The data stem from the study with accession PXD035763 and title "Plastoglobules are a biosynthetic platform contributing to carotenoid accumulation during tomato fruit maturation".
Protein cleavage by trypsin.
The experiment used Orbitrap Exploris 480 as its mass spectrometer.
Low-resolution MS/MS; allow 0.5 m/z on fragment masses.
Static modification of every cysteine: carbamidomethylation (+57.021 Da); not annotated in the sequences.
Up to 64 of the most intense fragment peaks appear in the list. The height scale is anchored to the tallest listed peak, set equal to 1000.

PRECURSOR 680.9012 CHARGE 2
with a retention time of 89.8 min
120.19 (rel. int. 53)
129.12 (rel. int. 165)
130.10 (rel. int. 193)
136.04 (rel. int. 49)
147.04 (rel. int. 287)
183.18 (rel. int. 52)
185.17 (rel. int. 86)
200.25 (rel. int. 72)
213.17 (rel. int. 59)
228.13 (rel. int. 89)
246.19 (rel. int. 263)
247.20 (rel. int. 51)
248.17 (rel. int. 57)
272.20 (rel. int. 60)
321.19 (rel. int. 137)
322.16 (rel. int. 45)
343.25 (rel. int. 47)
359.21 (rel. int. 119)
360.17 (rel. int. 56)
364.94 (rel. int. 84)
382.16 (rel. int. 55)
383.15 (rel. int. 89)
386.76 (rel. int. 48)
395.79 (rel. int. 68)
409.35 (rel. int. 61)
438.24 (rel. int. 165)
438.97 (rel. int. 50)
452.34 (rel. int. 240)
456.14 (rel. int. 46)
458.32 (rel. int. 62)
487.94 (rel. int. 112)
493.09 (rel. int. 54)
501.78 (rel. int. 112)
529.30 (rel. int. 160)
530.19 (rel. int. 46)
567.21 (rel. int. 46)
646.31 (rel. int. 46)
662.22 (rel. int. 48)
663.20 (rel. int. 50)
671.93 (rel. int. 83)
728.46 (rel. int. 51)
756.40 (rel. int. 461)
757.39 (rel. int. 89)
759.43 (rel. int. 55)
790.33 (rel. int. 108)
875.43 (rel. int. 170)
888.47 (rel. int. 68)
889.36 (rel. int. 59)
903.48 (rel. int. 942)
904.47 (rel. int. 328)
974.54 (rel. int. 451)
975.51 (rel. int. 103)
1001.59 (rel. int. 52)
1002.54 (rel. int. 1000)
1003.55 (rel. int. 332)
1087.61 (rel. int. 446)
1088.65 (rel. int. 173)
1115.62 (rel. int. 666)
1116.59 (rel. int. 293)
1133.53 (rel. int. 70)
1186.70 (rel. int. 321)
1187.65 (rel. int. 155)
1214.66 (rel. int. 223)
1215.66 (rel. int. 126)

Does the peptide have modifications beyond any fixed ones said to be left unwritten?
No, there is none to report.

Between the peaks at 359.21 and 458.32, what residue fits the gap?
The residue matching the gap of 99.11 is valine (V), residue mass 99.07.

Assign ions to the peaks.
147.04 y1, 246.19 y2, 359.21 y3, 458.32 y4, 529.30 b5, 756.40 b8, 903.48 b9, 452.34 b9(2+), 1002.54 b10, 501.78 b10(2+), 1115.62 b11, 1214.66 b12, 129.12 y1-H2O, 130.10 y1-NH3, 228.13 y2-H2O, 183.18 b2-H2O, 728.46 a8, 875.43 a9, 974.54 a10, 1087.61 a11, 1186.70 a12, 671.93 precursor-H2O(2+), 120.19 Imm-F, 530.19 b5 M+1, 757.39 b8 M+1, 904.47 b9 M+1, 1003.55 b10 M+1, 1116.59 b11 M+1, 1215.66 b12 M+1

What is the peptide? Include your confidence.
ISRGDGGLFVLVK
Est. probability: 0.99

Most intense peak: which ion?
m/z 1002.54, ion b10, the first 10 residues (ISRGDGGLFV), charge 1+.

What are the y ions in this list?
y1, y2, y3 and y4.